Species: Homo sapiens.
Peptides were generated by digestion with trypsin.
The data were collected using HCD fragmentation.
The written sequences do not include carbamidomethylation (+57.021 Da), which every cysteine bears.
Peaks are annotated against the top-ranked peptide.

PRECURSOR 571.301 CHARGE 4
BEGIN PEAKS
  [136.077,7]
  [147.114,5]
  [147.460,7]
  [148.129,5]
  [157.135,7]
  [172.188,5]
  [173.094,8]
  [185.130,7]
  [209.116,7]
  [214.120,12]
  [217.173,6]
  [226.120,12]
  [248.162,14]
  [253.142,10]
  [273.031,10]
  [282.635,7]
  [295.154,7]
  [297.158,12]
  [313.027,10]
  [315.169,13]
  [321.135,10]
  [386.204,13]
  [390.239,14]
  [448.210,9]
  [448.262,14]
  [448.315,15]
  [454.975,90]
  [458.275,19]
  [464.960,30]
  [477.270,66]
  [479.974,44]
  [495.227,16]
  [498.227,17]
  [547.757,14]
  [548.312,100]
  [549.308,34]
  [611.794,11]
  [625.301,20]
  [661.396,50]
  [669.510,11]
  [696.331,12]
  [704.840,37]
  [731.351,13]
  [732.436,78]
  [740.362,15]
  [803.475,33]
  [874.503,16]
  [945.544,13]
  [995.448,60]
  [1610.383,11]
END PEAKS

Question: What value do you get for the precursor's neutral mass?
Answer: (m/z − 1.00728) × 4 = 2281.175 Da.

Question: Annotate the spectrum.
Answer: 147.114 [y1 +K]; 248.162 [y2 +T]; 390.239 [y4 +AA]; 477.270 [y5 +S]; 548.312 [y6 +A]; 661.396 [y7 +L]; 732.436 [y8 +A]; 803.475 [y9 +A]; 874.503 [y10 +A]; 945.544 [y11 +A]; 495.227 [b4]; 995.448 [b9]; 498.227 [b9^2]; 547.757 [b10^2 +V]; 704.840 [b14^2]; 740.362 [b15^2 +A]; 625.301 [b12-17^2]; 696.331 [b14-17^2]; 731.351 [b15-18^2]; 157.135 [internal AL-28]; 173.094 [internal AT]; 185.130 [internal AL]; 214.120 [internal NV]; 315.169 [internal ATAA]; 386.204 [internal NVAT]

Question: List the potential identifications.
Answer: VEHEISEGNVATAAAAALASAATK (99%)

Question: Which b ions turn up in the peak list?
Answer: b4, b9, b10, b14 and b15.

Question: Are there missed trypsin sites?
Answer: No missed sites.

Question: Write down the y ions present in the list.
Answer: y1, y2, y4, y5, y6, y7, y8, y9, y10 and y11.

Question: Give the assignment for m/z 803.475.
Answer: Identity of m/z 803.475: y9 - the last 9 residues (AALASAATK), charge 1+.